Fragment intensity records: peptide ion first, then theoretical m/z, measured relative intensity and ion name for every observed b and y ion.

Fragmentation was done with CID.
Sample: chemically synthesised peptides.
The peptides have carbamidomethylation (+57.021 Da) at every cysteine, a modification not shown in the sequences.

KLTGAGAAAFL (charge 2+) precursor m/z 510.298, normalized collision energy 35
242.186	40	b2
279.170	480	y2
300.179	10	b7++
335.698	20	b8++
343.234	70	b3
350.207	70	y3
371.216	110	b9++
400.255	40	b4
421.245	130	y4
444.751	829	b10++
471.293	250	b5
492.282	789	y5
528.314	50	b6
549.303	80	y6
599.351	170	b7
620.340	30	y7
670.388	190	b8
677.362	80	y8
741.425	999	b9
778.409	70	y9
888.494	639	b10

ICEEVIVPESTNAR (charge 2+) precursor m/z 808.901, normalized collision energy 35
403.165	10	b3
532.207	30	b4
548.279	20	y5
631.276	130	b5
744.360	200	b6
752.359	20	y13++
774.374	999	y7
843.428	400	b7
873.442	330	y8
986.527	220	y9
1085.595	40	y10
1214.638	20	y11
1343.680	30	y12

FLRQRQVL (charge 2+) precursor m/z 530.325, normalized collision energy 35
231.170	95	y2
261.160	143	b2
351.214	714	b5++
359.229	95	y3
400.248	190	y6++
415.243	523	b6++
417.261	333	b3
456.791	380	y7++
464.777	999	b7++
515.330	190	y4
545.319	48	b4
643.389	476	y5
701.421	190	b5
799.490	48	y6
912.574	95	y7

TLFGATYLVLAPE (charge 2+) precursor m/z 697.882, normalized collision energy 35
245.113	767	y2
316.150	209	y3
429.234	93	y4
490.266	46	b5
528.303	139	y5
591.314	70	b6
641.387	186	y6
754.377	70	b7
804.450	70	y7
867.461	163	b8
905.498	116	y8
966.529	256	b9
1079.614	418	b10
1150.651	999	b11

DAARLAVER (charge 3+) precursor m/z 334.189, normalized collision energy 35
187.071	110	b2
202.119	30	y3++
237.637	10	y4++
264.150	20	b5++
299.669	90	b6++
304.162	60	y2
349.203	20	b7++
372.230	50	y6++
403.230	150	y3
407.748	999	y7++
414.210	10	b4
443.267	20	y8++
474.267	20	y4
598.331	10	b6

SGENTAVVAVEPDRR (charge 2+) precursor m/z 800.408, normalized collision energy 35
274.103	30	b3
331.220	999	y2
388.146	60	b4
421.728	30	y7++
446.247	10	y3
471.262	100	y8++
489.194	80	b5
520.796	60	y9++
543.300	619	y4
556.315	190	y10++
560.231	110	b6
606.838	150	y11++
659.299	230	b7
663.860	749	y12++
672.342	110	y5
713.352	160	b14++
728.381	150	y13++
756.892	80	y14++
758.368	250	b8
771.411	130	y6
829.405	250	b9
842.448	210	y7
928.473	290	b10
941.516	220	y8
1040.585	200	y9
1057.516	310	b11
1111.622	60	y10
1212.670	20	y11
1269.596	180	b13
1425.697	260	b14

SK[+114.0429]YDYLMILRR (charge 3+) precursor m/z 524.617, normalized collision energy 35
175.119	10	y1
330.177	30	b2
401.260	10	y6++
482.792	150	y7++
493.241	20	b3
540.305	90	y8++
608.267	10	b4
621.837	999	y9++
742.906	30	y10++

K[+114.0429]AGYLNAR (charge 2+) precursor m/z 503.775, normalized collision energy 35
175.119	30	y1
246.156	50	y2
314.182	280	b2
360.199	120	y3
371.204	100	b3
473.283	240	y4
534.267	110	b4
636.346	100	y5
647.351	80	b5
693.368	999	y6
761.394	60	b6
764.405	120	y7
832.431	30	b7

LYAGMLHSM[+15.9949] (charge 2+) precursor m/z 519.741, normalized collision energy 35
166.053	150	y1
253.085	20	y2
277.155	370	b2
348.192	90	b3
381.667	50	y7++
390.144	50	y3
405.213	150	b4
437.218	30	b8++
463.199	360	y8++
503.228	130	y4
536.254	40	b5
634.269	40	y5
649.338	30	b6
691.290	260	y6
762.327	999	y7
786.397	30	b7
873.429	420	b8
925.391	70	y8

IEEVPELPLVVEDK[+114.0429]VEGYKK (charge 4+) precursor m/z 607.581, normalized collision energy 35
243.134	20	b2
360.861	10	y8+++
372.177	20	b3
436.898	10	y10+++
469.921	30	y11+++
471.245	70	b4
539.966	999	y13+++
577.661	40	y14+++
653.026	310	y16+++
654.843	230	y10++
686.049	30	y17+++
697.340	90	b6
704.378	190	y11++
723.404	30	y6
729.063	30	y18+++
760.920	60	y12++
772.077	20	y19+++
809.446	280	y13++
810.424	310	b7
979.036	30	y16++
1020.561	30	b9

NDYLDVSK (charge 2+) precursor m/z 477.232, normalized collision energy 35
147.113	10	y1
230.077	310	b2
234.145	80	y2
333.213	90	y3
362.697	20	y6++
393.140	320	b3
420.211	40	y7++
448.240	270	y4
506.225	60	b4
561.324	549	y5
621.251	40	b5
720.320	30	b6
724.388	999	y6
807.352	20	b7
839.415	80	y7

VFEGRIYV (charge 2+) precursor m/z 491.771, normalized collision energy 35
247.144	350	b2
281.150	190	y2
368.703	20	y6++
376.187	90	b3
394.234	10	y3
433.208	490	b4
442.237	220	y7++
550.335	10	y4
589.309	40	b5
607.356	270	y5
702.393	140	b6
736.399	999	y6
865.457	220	b7
883.467	80	y7